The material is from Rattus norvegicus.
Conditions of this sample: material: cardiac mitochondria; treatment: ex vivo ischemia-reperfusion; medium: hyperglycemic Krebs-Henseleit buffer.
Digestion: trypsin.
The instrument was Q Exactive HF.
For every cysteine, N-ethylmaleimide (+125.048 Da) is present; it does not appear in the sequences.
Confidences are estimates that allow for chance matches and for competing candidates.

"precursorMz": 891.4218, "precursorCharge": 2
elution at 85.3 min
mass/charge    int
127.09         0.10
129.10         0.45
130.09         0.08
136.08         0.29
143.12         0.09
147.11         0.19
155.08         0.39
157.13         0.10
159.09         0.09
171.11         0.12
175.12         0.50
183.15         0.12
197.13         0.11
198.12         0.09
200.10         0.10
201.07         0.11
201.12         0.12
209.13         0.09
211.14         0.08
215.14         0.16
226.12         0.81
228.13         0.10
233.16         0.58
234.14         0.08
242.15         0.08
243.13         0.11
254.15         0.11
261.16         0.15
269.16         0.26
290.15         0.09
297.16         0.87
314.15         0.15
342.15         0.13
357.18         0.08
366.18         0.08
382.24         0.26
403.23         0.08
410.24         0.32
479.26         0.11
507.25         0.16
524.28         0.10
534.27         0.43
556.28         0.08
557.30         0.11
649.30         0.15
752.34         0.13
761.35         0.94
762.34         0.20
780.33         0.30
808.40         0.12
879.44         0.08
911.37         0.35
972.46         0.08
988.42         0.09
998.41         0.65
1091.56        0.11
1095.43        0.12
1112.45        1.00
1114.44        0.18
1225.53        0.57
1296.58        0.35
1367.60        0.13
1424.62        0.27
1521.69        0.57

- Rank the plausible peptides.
    FIPGAALNSMMDMLDR | 99%

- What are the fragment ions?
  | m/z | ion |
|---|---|
| 175.12 | y1 |
| 290.15 | y2 |
| 403.23 | y3 |
| 534.27 | y4 |
| 649.30 | y5 |
| 780.33 | y6 |
| 911.37 | y7 |
| 998.41 | y8 |
| 1112.45 | y9 |
| 1225.53 | y10 |
| 1296.58 | y11 |
| 1367.60 | y12 |
| 1424.62 | y13 |
| 1521.69 | y14 |
| 761.35 | y14²⁺ |
| 261.16 | b2 |
| 557.30 | b6 |
| 1095.43 | y9-NH3 |
| 752.34 | y14-H2O²⁺ |
| 233.16 | a2 |
| 127.09 | internal-PG-CO |
| 155.08 | internal-PG |
| 183.15 | internal-IP-CO |
| 200.10 | internal-GAA |
| 211.14 | internal-IP |
| 226.12 | internal-PGA |
| 228.13 | internal-LN |
| 297.16 | internal-PGAA |
| 410.24 | internal-PGAAL |
| 524.28 | internal-PGAALN |

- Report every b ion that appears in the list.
  b2 and b6.